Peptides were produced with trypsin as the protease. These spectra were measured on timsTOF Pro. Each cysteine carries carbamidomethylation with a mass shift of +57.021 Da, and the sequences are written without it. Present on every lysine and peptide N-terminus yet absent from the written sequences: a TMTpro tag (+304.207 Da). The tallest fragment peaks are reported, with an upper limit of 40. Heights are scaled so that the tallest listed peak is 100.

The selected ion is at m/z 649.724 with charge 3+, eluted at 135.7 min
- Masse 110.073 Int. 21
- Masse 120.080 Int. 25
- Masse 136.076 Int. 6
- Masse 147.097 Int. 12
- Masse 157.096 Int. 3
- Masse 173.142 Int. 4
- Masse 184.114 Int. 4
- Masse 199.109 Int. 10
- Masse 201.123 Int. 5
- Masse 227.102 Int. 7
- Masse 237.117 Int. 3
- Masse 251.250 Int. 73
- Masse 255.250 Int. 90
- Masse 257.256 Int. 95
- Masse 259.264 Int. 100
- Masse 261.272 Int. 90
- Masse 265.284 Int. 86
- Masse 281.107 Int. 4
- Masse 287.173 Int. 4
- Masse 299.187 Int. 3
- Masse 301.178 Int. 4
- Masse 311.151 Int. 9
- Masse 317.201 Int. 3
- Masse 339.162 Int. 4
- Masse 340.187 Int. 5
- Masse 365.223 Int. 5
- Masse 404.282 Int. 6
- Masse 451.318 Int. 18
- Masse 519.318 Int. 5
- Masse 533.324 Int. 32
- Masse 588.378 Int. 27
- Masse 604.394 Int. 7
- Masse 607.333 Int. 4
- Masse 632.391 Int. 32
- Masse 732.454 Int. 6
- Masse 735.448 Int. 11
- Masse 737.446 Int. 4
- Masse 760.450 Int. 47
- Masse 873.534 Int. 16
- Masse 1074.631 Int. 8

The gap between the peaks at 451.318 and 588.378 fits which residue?
The observed gap, 137.060, agrees with the residue mass of histidine (H), 137.059.

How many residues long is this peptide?
A total of 11 residues.

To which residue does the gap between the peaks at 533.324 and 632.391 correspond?
Delta = 99.067; match: valine (V) (residue mass 99.068).

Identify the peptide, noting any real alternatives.
1. VEVQLPELFHK (very strong, 99%)

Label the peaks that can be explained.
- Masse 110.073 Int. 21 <imm H>
- Masse 120.080 Int. 25 <imm F>
- Masse 136.076 Int. 6 <?>
- Masse 147.097 Int. 12 <?>
- Masse 157.096 Int. 3 <?>
- Masse 173.142 Int. 4 <?>
- Masse 184.114 Int. 4 <?>
- Masse 199.109 Int. 10 <?>
- Masse 201.123 Int. 5 <?>
- Masse 227.102 Int. 7 <?>
- Masse 237.117 Int. 3 <?>
- Masse 251.250 Int. 73 <?>
- Masse 255.250 Int. 90 <?>
- Masse 257.256 Int. 95 <?>
- Masse 259.264 Int. 100 <?>
- Masse 261.272 Int. 90 <?>
- Masse 265.284 Int. 86 <?>
- Masse 281.107 Int. 4 <?>
- Masse 287.173 Int. 4 <?>
- Masse 299.187 Int. 3 <?>
- Masse 301.178 Int. 4 <?>
- Masse 311.151 Int. 9 <?>
- Masse 317.201 Int. 3 <?>
- Masse 339.162 Int. 4 <?>
- Masse 340.187 Int. 5 <internal-LPE>
- Masse 365.223 Int. 5 <?>
- Masse 404.282 Int. 6 <b1>
- Masse 451.318 Int. 18 <y1>
- Masse 519.318 Int. 5 <?>
- Masse 533.324 Int. 32 <b2>
- Masse 588.378 Int. 27 <y2>
- Masse 604.394 Int. 7 <a3>
- Masse 607.333 Int. 4 <?>
- Masse 632.391 Int. 32 <b3>
- Masse 732.454 Int. 6 <a4>
- Masse 735.448 Int. 11 <y3>
- Masse 737.446 Int. 4 <?>
- Masse 760.450 Int. 47 <b4>
- Masse 873.534 Int. 16 <b5>
- Masse 1074.631 Int. 8 <y6>

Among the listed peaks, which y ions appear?
y1, y2, y3 and y6.

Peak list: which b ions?
b1, b2, b3, b4 and b5.

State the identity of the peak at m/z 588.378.
The ion observed at m/z 588.378 is y2. It represents the last 2 residues (HK), charge 1+.